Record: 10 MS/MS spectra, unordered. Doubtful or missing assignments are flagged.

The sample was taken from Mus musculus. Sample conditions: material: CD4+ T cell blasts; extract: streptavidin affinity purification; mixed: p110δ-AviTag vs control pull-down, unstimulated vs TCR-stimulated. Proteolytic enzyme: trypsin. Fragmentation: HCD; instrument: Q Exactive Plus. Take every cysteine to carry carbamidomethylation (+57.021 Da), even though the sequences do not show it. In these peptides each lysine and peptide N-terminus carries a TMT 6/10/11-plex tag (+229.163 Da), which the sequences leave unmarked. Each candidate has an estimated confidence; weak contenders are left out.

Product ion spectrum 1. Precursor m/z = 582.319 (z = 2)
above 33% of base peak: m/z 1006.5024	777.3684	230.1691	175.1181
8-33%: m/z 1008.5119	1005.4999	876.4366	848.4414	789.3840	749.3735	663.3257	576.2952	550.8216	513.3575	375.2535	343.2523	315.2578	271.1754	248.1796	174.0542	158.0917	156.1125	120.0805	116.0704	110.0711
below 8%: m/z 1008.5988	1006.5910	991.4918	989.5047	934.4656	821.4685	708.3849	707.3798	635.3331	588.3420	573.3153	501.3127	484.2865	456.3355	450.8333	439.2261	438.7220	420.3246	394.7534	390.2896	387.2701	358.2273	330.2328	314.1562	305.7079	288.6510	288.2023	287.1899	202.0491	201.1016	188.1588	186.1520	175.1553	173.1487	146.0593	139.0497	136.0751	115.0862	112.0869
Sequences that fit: no peptide assigned

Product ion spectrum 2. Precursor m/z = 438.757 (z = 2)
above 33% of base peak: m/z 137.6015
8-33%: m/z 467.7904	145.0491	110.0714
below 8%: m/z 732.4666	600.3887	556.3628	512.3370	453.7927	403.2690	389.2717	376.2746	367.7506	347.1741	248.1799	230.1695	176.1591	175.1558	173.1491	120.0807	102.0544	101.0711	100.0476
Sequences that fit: unknown

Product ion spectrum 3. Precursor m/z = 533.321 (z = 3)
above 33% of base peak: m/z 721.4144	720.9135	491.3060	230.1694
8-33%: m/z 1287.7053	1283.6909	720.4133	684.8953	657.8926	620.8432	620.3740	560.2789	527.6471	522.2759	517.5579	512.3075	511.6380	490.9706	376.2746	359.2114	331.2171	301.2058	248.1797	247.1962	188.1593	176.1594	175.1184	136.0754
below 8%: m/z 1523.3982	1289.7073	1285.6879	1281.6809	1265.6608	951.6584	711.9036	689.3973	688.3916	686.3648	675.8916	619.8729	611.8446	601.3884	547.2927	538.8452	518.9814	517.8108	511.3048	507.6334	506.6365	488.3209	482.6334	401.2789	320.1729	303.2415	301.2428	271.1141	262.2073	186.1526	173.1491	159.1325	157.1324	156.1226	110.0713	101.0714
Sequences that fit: {"EYTQNKK": 0.55, "other": 0.45}
Ions assigned: whole tag = 230.1694; y1 = 376.2746; imm. Y = 136.0754; b1 = 359.2114; a1 = 331.2171; precursor-NH3^3+ = 527.6471; y6^2+ = 620.3740; b2 = 522.2759; y5^2+ = 538.8452; y4^2+ = 488.3209; imm. Q = 101.0714; b6^2+ = 611.8446

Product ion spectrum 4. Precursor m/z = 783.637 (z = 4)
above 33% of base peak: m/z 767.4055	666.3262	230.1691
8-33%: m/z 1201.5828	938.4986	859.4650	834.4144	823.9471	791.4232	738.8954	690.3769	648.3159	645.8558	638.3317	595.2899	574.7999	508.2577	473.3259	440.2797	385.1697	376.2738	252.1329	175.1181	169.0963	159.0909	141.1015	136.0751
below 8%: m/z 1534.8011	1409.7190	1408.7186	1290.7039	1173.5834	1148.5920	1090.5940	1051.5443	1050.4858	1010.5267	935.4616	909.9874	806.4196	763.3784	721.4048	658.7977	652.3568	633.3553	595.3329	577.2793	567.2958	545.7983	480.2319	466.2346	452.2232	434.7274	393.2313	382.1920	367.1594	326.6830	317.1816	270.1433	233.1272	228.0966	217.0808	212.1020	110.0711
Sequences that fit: none found

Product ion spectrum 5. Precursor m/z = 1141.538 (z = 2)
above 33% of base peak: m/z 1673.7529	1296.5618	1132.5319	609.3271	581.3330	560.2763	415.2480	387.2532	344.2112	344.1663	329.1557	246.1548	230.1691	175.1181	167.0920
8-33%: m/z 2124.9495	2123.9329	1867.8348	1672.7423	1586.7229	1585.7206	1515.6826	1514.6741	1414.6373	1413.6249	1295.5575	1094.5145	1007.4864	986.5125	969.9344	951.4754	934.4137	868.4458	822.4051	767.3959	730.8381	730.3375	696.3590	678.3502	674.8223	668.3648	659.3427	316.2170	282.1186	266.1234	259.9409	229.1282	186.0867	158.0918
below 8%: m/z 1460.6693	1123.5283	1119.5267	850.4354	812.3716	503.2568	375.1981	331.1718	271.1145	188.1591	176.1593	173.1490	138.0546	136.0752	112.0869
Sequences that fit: none found

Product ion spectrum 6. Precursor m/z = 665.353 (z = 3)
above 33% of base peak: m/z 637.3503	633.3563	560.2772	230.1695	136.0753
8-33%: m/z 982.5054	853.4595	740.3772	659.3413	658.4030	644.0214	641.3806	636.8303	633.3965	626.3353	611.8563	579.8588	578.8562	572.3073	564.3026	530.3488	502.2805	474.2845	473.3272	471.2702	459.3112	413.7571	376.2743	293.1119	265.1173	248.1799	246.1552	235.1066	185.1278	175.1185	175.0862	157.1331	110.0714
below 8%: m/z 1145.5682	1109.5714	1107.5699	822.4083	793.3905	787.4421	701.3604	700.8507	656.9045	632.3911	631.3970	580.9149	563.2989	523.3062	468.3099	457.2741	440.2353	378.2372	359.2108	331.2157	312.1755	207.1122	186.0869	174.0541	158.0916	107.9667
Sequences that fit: unknown

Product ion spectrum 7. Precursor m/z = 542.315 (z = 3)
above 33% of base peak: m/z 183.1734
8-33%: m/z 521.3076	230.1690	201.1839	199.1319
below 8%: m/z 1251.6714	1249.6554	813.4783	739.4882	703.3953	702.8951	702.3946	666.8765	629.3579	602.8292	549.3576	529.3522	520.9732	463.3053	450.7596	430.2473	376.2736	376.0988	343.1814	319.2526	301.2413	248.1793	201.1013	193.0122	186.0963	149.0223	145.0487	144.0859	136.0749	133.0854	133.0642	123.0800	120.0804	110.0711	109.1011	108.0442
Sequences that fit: unknown

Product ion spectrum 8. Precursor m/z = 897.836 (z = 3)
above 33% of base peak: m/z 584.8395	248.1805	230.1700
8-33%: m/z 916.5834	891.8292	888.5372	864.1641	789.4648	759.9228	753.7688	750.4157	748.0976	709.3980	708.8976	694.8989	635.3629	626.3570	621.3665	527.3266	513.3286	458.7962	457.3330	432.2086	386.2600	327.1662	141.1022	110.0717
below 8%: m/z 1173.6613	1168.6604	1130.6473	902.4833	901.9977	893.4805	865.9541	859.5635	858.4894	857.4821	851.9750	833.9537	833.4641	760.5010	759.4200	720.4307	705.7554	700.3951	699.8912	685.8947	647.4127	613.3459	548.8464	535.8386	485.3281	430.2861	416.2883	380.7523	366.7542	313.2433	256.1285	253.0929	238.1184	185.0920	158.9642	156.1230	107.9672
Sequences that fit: unknown

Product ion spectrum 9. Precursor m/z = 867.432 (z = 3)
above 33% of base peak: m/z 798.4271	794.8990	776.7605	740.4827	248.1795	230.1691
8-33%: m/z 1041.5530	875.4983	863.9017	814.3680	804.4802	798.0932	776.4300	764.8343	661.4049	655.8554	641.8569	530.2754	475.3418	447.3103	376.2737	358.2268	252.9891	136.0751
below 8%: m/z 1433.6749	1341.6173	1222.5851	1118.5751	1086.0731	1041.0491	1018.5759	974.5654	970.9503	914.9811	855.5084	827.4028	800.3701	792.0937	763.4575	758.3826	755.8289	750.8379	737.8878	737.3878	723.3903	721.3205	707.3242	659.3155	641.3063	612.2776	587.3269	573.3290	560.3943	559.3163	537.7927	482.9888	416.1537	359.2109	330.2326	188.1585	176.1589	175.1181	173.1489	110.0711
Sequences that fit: not identified

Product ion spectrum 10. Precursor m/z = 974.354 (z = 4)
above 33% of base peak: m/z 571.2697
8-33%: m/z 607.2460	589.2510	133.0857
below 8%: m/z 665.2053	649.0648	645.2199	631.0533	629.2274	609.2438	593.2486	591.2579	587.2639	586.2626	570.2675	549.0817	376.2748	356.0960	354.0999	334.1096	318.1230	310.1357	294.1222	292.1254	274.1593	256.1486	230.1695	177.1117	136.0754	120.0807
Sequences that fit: not identified